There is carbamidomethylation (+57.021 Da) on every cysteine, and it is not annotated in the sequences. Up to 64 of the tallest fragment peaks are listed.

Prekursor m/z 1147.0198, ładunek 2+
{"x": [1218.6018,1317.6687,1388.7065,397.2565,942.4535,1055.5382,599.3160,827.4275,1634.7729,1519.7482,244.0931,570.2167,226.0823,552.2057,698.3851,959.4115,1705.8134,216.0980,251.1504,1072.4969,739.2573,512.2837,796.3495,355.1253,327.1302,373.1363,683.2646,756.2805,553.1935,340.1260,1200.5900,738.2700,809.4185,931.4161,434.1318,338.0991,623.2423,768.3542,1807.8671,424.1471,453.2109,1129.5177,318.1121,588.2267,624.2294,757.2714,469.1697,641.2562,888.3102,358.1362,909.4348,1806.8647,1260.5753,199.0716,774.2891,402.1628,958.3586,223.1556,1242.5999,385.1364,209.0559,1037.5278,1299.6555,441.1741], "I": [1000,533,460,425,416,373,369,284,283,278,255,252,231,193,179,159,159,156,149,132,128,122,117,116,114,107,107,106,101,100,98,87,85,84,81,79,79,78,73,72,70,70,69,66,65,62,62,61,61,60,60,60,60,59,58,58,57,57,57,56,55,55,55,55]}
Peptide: ENENTADMAVYIDEVSDHLK, 0.99
Calculated mass: 2292.0216 Da
Backbone bonds with an ion: 16 of 19
Protein match: Candidate beta-glycosidase glycoside hydrolase family 5 (Fjoh_1905, A5FIN0)
Position in protein: 632-651
Measured neutral mass: 2292.025 Da
Peaks accounted for: 397.2565 y3 | 512.2837 y4 | 599.3160 y5 | 698.3851 y6 | 827.4275 y7 | 942.4535 y8 | 1055.5382 y9 | 1218.6018 y10 | 1317.6687 y11 | 1388.7065 y12 | 1519.7482 y13 | 1634.7729 y14 | 1705.8134 y15 | 1806.8647 y16 | 244.0931 b2 | 373.1363 b3 | 588.2267 b5 | 774.2891 b7 | 809.4185 y7-H2O | 1037.5278 y9-H2O | 1200.5900 y10-H2O | 1299.6555 y11-H2O | 226.0823 b2-H2O | 355.1253 b3-H2O | 469.1697 b4-H2O | 570.2167 b5-H2O | 641.2562 b6-H2O | 756.2805 b7-H2O | 757.2714 b7-NH3 | 888.3102 b8-NH3 | 958.3586 b9-H2O | 216.0980 a2 | 223.1556 int HL-CO | 251.1504 int HL | 318.1121 int ADM | 340.1260 int SDH | 358.1362 int NEN | 402.1628 int NTAD | 453.2109 int SDHL | 1807.8671 y16 13C

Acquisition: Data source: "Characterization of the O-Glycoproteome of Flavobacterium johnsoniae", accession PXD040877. Sample origin: Flavobacterium johnsoniae UW101. Conditions of this sample: strain: UW101; extract: SDS-PAGE gel bands, trypsin digest. The digesting enzyme was trypsin. Source instrument: Orbitrap Fusion Lumos.